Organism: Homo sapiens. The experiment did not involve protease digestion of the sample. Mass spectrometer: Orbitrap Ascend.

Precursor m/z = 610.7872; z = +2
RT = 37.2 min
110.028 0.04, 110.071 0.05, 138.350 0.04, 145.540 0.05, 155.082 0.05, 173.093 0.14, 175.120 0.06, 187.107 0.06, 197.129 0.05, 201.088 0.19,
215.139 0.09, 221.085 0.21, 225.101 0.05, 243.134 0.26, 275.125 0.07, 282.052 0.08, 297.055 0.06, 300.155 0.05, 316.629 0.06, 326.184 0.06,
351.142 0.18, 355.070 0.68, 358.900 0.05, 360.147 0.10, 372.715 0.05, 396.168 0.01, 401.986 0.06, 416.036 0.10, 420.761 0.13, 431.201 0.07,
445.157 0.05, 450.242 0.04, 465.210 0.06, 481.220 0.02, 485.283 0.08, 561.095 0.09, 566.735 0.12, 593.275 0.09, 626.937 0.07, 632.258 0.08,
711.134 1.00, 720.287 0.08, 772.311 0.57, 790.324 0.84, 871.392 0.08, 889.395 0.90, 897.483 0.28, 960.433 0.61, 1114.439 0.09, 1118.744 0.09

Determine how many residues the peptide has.
The peptide is 11 residues long.

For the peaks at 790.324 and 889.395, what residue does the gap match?
The distance between the peaks is 99.071, which fits the residue mass of valine (V), 99.068.

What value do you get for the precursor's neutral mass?
Neutral mass: 1219.560 Da; formula: (m/z − 1.00728) × 2.

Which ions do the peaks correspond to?
b2 +HH = 275.125, b5 +DNQ = 632.258, b5++ = 316.629, b6++ +S = 360.147, b7 +A = 790.324, b8 +V = 889.395, b9 +A = 960.433, y2-H2O = 243.134, b6-H2O++ = 351.142, b7-H2O = 772.311, b8-H2O = 871.392, int AE-CO = 173.093, int AE = 201.088, int VAE = 300.155, imm. H = 110.071

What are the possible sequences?
HHDNQSAVAEL (98%)

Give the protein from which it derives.
Apoptosis-stimulating of p53 protein 2 (TP53BP2, Q13625), residues 253 to 263.

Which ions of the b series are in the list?
b2, b5, b6, b7, b8 and b9.

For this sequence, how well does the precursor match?
Expected m/z 610.7864; deviation +1.4 ppm.

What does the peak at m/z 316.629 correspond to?
The signal at m/z 316.629 is annotated b5++: the first 5 residues (HHDNQ), charge 2+.